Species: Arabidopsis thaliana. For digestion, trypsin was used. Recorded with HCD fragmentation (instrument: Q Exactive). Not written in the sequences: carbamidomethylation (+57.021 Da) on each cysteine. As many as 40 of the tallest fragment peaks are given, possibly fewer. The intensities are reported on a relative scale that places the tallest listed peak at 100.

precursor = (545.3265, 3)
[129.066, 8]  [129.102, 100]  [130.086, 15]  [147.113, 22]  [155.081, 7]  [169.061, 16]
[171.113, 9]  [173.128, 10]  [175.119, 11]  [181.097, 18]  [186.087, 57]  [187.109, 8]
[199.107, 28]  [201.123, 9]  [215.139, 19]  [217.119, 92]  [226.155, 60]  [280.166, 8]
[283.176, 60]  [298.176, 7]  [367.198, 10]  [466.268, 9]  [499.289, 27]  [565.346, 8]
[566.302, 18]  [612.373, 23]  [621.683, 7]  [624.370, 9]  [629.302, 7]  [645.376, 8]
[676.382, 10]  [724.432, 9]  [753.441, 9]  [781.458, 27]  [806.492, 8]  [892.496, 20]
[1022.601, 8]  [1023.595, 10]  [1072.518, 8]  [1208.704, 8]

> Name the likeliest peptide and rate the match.
KPTVSVIQGPKPGKPT - 0.99

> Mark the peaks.
int GP at 155.081 | int TV-CO at 173.128 | int QG at 186.087 | int VS at 187.109 | y2-H2O at 199.107 | int TV at 201.123 | y2 at 217.119 | b2 at 226.155 | int GPK at 283.176 | b6-NH3++ at 298.176 | y5 at 499.289 | b6 at 612.373 | y7 at 724.432 | y15++ at 753.441 | y8 at 781.458 | y9-NH3 at 892.496 | y10 at 1022.601 | y12 at 1208.704

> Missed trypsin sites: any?
Zero.

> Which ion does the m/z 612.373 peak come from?
m/z 612.373 is due to b6, that is, the first 6 residues (KPTVSV), charge 1+.